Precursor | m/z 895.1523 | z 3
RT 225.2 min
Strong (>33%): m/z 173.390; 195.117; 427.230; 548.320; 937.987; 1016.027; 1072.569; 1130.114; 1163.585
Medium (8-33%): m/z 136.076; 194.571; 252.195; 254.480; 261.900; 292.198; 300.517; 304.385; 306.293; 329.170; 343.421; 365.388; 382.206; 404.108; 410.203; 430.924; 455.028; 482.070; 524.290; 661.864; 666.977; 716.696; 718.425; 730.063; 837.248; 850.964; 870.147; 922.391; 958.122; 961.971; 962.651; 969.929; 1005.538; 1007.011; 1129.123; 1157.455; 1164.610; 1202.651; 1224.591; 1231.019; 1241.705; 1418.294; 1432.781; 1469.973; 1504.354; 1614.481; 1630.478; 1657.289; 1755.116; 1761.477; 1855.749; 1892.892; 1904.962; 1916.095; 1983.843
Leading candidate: no confident match
Observed mass: 2682.435 Da

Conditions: Experimental condition: organism: human gut microbiota; material: fecal microbes (stool). The protease here was trypsin. Fragment spectra were generated by HCD and measured on Orbitrap Fusion.